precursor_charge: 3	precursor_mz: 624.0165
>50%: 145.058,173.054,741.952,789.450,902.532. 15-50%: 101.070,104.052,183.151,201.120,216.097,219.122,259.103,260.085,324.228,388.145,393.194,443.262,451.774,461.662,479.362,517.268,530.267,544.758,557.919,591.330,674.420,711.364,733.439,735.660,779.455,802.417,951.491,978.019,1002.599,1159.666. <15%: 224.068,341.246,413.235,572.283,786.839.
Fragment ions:
ion	m/z
b_1	173.054
y_7	789.450
a_1	145.058
y_8	902.532
y_14(2+)	741.952
SQ internal	216.097
y_8(2+)	451.774
b_6	711.364
y_6	674.420
b_2	260.085
y_14-NH3(2+)	733.439
b_3	388.145
M immonium	104.052
y_11	1159.666
y_8-NH3(2+)	443.262
Q immonium	101.070
PLL internal	324.228
Putative IDs:
1. (+43.01)-ESQPLLGTVIDGMLLLK (confidence 40%)
2. none of these (confidence 60%)
Neutral mass: 1869.028 Da

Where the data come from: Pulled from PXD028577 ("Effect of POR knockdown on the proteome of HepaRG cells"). Organism of origin: Homo sapiens. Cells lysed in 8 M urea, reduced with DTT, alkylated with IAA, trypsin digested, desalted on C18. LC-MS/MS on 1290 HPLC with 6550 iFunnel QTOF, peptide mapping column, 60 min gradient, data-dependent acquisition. Sample details: strain: HepaRG; material: differentiated HepaRG cells. Proteins were subjected to digestion with trypsin. Spectra were acquired on 6550 iFunnel Q-TOF LC/MS.